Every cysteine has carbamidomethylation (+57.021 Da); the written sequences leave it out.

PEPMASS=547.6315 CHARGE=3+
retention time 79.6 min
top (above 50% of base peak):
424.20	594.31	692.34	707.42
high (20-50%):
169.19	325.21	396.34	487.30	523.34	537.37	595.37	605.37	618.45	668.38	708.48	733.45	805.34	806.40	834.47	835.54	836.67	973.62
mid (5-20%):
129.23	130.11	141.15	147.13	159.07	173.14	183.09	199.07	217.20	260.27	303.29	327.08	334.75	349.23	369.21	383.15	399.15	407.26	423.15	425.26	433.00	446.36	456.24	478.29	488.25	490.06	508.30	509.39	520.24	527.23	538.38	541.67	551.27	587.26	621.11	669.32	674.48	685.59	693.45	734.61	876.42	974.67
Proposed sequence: PINVLMPALSPTMEK [secure]
Elemental formula: C73H125N17O21S2
Calculated monoisotopic mass: 1639.8677 Da
Precursor error: +3.0 ppm
Backbone bonds with an ion: 11 of 14
Fragment annotation:
y_1-NH3 130.11
y_1 147.13
a_2 183.09
y_5++ 303.29
b_3 325.21
b_7++ 383.15
y_3 407.26
b_4 424.20
b_4 M+1 425.26
y_9++ 487.30
y_4 508.30
a_5 509.39
b_5 537.37
b_5 M+1 538.38
parent-H2O+++ 541.67
y_5-H2O 587.26
y_5 605.37
b_6 668.38
b_6 M+1 669.32
y_6 692.34
y_6 M+1 693.45
y_7 805.34
y_7 M+1 806.40
y_8 876.42
y_9 973.62
y_9 M+1 974.67

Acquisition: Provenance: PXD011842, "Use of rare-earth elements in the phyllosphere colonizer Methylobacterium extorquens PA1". Species of origin: Methylorubrum extorquens PA1. Recorded for this sample: strain: PA1; material: bacterial cells. Cleaved with trypsin. The fragmentation method was HCD, and the measurements were made on Orbitrap Fusion. Low-resolution MS/MS; allow 0.5 m/z on fragment masses.